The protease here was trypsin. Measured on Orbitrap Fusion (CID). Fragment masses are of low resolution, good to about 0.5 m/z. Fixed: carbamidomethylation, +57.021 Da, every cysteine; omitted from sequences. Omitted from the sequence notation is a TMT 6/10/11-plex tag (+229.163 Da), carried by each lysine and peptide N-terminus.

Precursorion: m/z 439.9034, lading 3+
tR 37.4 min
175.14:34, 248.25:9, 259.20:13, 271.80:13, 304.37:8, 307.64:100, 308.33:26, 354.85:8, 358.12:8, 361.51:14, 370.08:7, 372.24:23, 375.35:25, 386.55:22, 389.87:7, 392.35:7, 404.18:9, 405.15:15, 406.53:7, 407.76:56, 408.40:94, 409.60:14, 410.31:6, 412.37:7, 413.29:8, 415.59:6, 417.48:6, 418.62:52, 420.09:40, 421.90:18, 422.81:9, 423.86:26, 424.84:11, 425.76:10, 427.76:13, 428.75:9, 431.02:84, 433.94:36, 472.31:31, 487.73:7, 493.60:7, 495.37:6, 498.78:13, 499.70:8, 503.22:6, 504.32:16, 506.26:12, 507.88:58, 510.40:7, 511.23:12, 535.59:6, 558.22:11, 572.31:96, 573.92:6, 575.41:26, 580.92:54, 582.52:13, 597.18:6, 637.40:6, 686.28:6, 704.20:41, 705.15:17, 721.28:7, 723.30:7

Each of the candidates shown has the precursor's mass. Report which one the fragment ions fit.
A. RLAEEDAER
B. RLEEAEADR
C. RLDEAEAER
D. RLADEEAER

Choice C, RLDEAEAER. Looking at matched b and y ions, we get 9 for A, 6 for B, 15 for C and 11 for D.

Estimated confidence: secure
Interpreted peaks: y1 (175.14), y2 (304.37), y3 (375.35), y4 (504.32), y5 (575.41), y6 (704.20), y7(2+) (410.31), b1 (386.55), b3(2+) (307.64), b4(2+) (372.24), b5(2+) (407.76), b6(2+) (472.31), b7(2+) (507.88), b8(2+) (572.31), prec-H2O(3+) (433.94), y6 iso1 (705.15)